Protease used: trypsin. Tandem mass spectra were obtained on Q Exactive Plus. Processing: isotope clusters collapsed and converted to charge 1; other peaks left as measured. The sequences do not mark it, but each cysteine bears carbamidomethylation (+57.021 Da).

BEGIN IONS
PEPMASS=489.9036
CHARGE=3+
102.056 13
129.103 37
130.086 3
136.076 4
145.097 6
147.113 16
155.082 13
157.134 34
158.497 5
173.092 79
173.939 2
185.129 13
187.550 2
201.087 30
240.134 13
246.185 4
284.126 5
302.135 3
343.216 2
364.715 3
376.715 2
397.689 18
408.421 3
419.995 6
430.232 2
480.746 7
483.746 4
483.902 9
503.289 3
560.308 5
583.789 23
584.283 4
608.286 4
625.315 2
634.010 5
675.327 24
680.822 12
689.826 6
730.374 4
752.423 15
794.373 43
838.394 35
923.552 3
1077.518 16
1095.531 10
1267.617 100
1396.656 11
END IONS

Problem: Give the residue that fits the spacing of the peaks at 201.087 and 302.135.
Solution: Here the gap is 101.048, a match for threonine (T) with its residue mass of 101.048.

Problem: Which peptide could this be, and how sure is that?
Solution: AETAEKYGDEQVK - very high

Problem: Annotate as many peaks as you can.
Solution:
  102.056 imm E
  129.103 y(1)-H2O
  130.086 y(1)-NH3
  136.076 imm Y
  147.113 y(1)
  173.092 a(2)
  201.087 b(2)
  284.126 b(3)-H2O
  302.135 b(3)
  430.232 TAEK internal
  483.746 y(8)²⁺
  483.902 precursor-H2O³⁺
  503.289 y(4)
  583.789 y(10)²⁺
  675.327 y(6)
  689.826 y(12)-H2O²⁺
  838.394 y(7)
  1077.518 y(9)-H2O
  1095.531 y(9)
  1267.617 y(11)
  1396.656 y(12)

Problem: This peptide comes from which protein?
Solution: 2,3-bisphosphoglycerate-dependent phosphoglycerate mutase (gpmA, P62709), residues 101 to 113.

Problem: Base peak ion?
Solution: That's y(11) at m/z 1267.617, in other words the last 11 residues (TAEKYGDEQVK), charge 1+.